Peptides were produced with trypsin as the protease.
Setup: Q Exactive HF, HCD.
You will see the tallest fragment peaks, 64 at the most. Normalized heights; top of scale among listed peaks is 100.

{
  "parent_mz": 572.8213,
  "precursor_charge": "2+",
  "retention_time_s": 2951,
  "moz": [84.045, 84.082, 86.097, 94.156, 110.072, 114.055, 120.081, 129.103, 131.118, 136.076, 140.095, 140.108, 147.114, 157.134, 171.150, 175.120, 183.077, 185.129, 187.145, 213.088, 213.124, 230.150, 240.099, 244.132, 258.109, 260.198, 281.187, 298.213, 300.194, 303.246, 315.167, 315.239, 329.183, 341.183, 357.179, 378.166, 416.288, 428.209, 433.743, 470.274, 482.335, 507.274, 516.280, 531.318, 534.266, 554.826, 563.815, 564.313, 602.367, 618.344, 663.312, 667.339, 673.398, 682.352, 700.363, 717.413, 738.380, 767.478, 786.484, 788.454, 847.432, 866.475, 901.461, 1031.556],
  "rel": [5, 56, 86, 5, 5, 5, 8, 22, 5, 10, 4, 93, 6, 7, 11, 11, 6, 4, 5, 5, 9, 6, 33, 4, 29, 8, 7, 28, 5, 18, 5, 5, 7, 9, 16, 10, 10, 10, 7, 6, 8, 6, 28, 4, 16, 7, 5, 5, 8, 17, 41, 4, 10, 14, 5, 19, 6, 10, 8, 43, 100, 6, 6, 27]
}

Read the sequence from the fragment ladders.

Precursor (2+) at m/z 572.8213: neutral mass 1143.628 Da.

Take water plus a proton (19.018) as the start and read the y series from the C-terminus:
y? 378.166: +359.148 = residues not identified by this step
y? 534.266: +156.100 = R
y? 663.312: +129.046 = E
y? 847.432: +184.120 = possibly A + L/I (order not shown)
y? 1031.556: +184.124 = possibly A + L/I (order not shown)
Remainder from the last y ion to MH+: 113.08 = L/I

b ladder from the N-terminus, baseline proton = 1.007:
b? 298.213: +297.206 = residues not identified by this step
b? 482.335: +184.122 = possibly A + L/I (order not shown)
b? 767.478: +285.143 = possibly E + R, or V + W (order not shown)
From: last b ion; to: whole peptide (MH+ - H2O); difference: 359.15 = residues not identified by this step

Reading, N- to C-terminus: L<gap 184.124><gap 184.122>ER<gap 359.148> (unresolved stretches are given as masses). Any L could be I.

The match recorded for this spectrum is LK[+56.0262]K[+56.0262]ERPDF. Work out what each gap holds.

184.124 Da is K[+56.0262], whose residues add up to 184.121.
184.122 Da is K[+56.0262], whose residues add up to 184.121.
359.148 Da is PDF, whose residues add up to 359.148.
Its calculated mass is 1143.629 Da, and the precursor gives 1143.628.

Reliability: 90%
Fragment assignments: Imm-E-H2O (84.045), Imm-L/I (86.097), Imm-F (120.081), b2-NH3 (281.187), b2 (298.213), y3 (378.166), internal-K[+56.0262]ER (470.274), b3 (482.335), y7-H2O++ (507.274), y7++ (516.280), y4 (534.266), prec-H2O++ (563.815), prec-NH3++ (564.313), y5 (663.312), b5 (767.478), y6 (847.432), y7 (1031.556)